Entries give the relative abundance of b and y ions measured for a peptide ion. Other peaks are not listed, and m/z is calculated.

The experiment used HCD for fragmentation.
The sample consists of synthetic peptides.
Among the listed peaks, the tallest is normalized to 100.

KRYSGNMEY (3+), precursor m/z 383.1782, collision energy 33
    182.081 100 = y1
    285.203 3 = b2
    296.664 3 = b5^2
    353.685 17 = b6^2
    419.205 2 = b7^2
    535.299 3 = b4
    592.320 9 = b5
    706.363 50 = b6
    837.404 6 = b7

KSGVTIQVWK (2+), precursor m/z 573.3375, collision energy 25
    147.113 22 = y1
    216.134 14 = b2
    333.192 34 = y2
    357.711 1 = b7^2
    372.224 11 = b4
    407.245 1 = b8^2
    432.261 8 = y3
    500.285 4 = b9^2
    560.319 11 = y4
    586.356 9 = b6
    673.403 6 = y5
    714.414 9 = b7
    774.451 30 = y6
    813.483 38 = b8
    873.519 2 = y7
    930.541 33 = y8
    999.562 29 = b9
    1017.573 100 = y9

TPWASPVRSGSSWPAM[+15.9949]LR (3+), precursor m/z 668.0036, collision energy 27
    175.119 9 = y1
    199.108 26 = b2
    302.168 7 = y5^2
    385.187 22 = b3
    456.224 20 = b4
    520.270 16 = b10^2
    603.328 35 = y5
    730.377 53 = y13^2
    773.893 76 = y14^2
    789.408 9 = y6
    809.412 100 = y15^2
    902.452 80 = y16^2

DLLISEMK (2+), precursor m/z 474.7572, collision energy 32
    147.113 38 = y1
    229.118 89 = b2
    278.153 36 = y2
    342.202 36 = b3
    407.196 9 = y3
    455.286 15 = b4
    494.228 75 = y4
    607.312 88 = y5
    720.396 100 = y6

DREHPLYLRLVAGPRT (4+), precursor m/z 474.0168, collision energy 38
    120.066 3 = y1
    187.113 1 = y3^2
    269.622 13 = b4^2
    272.135 10 = b2
    276.167 1 = y2
    318.148 5 = b5^2
    374.690 3 = b6^2
    394.212 3 = b9^3
    401.178 26 = b3
    430.241 11 = y4
    431.907 1 = b10^3
    435.269 3 = y8^2
    452.610 6 = y12^3
    456.222 4 = b7^2
    488.609 1 = b12^3
    491.811 14 = y9^2
    501.278 20 = y5
    507.616 1 = b13^3
    512.764 1 = b8^2
    538.237 87 = b4
    573.343 100 = y10^2
    590.815 1 = b9^2
    600.346 8 = y6
    629.885 82 = y11^2
    678.411 32 = y12^2
    696.891 1 = b11^2
    713.430 9 = y7
    748.374 1 = b6
    760.920 1 = b13^2